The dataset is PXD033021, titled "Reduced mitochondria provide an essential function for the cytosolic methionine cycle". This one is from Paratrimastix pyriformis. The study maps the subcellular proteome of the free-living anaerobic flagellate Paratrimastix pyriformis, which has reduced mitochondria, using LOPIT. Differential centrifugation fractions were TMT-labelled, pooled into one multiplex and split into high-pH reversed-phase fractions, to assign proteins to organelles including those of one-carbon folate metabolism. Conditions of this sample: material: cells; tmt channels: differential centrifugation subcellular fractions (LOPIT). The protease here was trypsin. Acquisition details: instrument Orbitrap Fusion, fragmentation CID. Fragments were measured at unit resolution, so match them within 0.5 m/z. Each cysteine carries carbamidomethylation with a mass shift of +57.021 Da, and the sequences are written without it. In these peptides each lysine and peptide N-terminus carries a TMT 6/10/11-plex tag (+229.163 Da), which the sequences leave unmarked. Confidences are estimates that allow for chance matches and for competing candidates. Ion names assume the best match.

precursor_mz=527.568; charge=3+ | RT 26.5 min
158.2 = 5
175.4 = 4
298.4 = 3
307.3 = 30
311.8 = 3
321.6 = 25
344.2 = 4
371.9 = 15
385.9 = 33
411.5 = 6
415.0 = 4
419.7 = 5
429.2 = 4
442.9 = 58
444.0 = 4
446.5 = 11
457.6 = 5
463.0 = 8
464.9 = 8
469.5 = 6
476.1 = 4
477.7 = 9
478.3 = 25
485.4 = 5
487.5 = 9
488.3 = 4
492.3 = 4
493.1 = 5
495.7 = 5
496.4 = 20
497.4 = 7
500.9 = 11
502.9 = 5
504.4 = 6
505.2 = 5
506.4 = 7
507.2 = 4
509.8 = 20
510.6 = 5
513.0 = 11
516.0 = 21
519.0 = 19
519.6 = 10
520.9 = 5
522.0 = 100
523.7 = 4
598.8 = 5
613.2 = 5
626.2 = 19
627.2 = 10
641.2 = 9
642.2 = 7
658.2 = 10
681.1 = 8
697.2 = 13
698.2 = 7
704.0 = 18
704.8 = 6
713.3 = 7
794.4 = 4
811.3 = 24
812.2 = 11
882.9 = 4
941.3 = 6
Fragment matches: 463.0 -> y3, 626.2 -> y4, 697.2 -> y5, 811.3 -> y6, 344.2 -> b1, 641.2 -> b3, 321.6 -> b3++, 385.9 -> b4++, 442.9 -> b5++, 478.3 -> b6++, 704.0 -> b9++, 476.1 -> a2, 613.2 -> a3, 627.2 -> y4 iso1, 698.2 -> y5 iso1, 812.2 -> y6 iso1
Candidates, best first:
* NCHENAYQCR | very strong
Molecular formula: C60[13C]4H98N21[15N]O21S2; Monoisotopic mass: 1579.6823 Da; Order not fixed by the main ion series: C2-H3, Q8-C9